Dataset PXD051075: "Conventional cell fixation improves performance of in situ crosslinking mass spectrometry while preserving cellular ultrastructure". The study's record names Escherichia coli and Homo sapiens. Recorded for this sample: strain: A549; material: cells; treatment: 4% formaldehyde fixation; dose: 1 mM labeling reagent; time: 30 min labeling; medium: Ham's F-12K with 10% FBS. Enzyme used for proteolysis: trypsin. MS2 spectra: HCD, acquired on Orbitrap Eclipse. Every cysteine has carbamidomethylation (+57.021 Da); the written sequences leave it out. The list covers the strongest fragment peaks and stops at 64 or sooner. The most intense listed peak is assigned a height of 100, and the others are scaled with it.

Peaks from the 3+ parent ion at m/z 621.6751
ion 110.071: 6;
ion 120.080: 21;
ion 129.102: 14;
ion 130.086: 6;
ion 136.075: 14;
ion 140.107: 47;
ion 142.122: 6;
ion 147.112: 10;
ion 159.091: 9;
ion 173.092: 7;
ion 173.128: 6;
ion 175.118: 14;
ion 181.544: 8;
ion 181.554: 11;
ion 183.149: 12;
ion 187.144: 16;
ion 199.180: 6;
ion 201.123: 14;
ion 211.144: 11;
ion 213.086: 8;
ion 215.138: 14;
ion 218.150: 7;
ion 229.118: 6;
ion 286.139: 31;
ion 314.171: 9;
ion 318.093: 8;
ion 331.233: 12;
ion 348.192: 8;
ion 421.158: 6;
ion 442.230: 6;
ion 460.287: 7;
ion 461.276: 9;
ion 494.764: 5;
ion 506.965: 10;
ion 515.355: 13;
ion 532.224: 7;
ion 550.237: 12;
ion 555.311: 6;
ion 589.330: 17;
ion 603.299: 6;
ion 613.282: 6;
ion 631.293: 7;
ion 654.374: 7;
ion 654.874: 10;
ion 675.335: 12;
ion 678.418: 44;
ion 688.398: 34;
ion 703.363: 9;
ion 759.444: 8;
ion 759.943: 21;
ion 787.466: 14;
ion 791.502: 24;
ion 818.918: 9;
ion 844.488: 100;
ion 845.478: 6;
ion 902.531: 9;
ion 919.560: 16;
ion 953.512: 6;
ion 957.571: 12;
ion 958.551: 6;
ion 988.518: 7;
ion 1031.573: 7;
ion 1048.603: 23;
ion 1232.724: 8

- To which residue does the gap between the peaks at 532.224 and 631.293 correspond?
  They sit 99.069 apart, and that matches valine (V) (residue mass 99.068).

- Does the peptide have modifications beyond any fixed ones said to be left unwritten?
  Yes, the following: propionylation on K7 and propionylation on K12.

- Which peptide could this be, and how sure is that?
  LTSDDVK[Propionyl]EQIYK[Propionyl]LAK [90%]

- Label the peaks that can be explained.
  129.102 = y1-H2O; 130.086 = y1-NH3; 136.075 = Imm-Y; 147.112 = y1; 187.144 = a2; 201.123 = y2-NH3; 215.138 = b2; 218.150 = y2; 318.093 = SDD internal; 331.233 = y3; 442.230 = K[Propionyl]EQ internal; 460.287 = y7^2; 461.276 = IYK[Propionyl] internal; 515.355 = y4; 532.224 = b5; 555.311 = K[Propionyl]EQI internal; 589.330 = QIYK[Propionyl] internal; 603.299 = a6; 613.282 = b6-H2O; 631.293 = b6; 678.418 = y5; 791.502 = y6; 902.531 = y7-NH3; 919.560 = y7; 1031.573 = y8-NH3; 1048.603 = y8; 1232.724 = y9

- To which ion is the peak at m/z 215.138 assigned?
  At m/z 215.138 the ion is b2, which denotes the first 2 residues (LT), charge 1+.

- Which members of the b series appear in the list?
  b2, b5 and b6.

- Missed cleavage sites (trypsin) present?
  Missed sites: 0.